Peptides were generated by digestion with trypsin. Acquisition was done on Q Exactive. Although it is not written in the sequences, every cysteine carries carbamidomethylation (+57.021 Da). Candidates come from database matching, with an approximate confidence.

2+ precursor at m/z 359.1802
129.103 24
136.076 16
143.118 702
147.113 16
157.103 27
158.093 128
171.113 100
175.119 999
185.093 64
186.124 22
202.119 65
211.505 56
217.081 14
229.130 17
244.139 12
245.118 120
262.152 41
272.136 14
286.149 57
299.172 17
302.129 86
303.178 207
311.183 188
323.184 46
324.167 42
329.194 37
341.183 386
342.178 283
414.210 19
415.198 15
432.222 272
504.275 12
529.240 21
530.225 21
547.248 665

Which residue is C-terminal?
Arginine (R)

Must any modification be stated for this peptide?
The answer is no.

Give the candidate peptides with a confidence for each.
1. GIDEGAR 98%

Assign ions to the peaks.
143.118 → a2
158.093 → y1-NH3
171.113 → b2
175.119 → y1
229.130 → y2-NH3
286.149 → y3-NH3
303.178 → y3
414.210 → y4-H2O
415.198 → y4-NH3
432.222 → y4
529.240 → y5-H2O
530.225 → y5-NH3
547.248 → y5

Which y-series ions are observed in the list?
y1, y3, y4 and y5.